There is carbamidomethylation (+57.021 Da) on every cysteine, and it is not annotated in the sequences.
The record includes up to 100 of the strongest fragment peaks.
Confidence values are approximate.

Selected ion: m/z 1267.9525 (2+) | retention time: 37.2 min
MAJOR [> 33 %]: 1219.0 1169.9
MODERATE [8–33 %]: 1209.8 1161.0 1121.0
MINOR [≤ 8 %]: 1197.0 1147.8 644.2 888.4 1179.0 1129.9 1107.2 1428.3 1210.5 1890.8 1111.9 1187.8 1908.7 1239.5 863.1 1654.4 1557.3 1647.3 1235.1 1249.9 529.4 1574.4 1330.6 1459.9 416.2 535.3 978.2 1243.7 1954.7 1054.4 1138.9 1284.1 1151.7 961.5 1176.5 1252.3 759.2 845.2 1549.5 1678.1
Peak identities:
- y5, 644.2
- y7, 888.4
- b8, 1107.2
- y17^2, 1111.9
- prec-H3PO4^2, 1219.0
- y11-H3PO4, 1330.6
- y11, 1428.3
- b12-H3PO4, 1549.5
- b12, 1647.3
Peptide call: RRTS(+79.97)S(+79.97)DDES(+79.97)EEDEDDLLQR, probability 0.60; or RRT(+79.97)SS(+79.97)DDES(+79.97)EEDEDDLLQR, probability 0.25; or RRT(+79.97)S(+79.97)SDDES(+79.97)EEDEDDLLQR, probability 0.10
The fragments leave the site open.
From protein: U3 small nucleolar RNA-associated protein 18 homolog (Utp18, Q5SSI6)
Protein's organism: Mus musculus
Neutral mass: 2533.890 Da

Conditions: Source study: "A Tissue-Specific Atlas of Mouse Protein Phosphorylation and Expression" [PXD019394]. Sample from Mus musculus. Sample conditions: run type: fraction series; material: testis; extract: phosphopeptides, SCX-IMAC enrichment; fraction: 12. Peptides were produced with trypsin as the protease. How were the spectra acquired? On LTQ Orbitrap, using CID. Fragment tolerance: 0.5 m/z.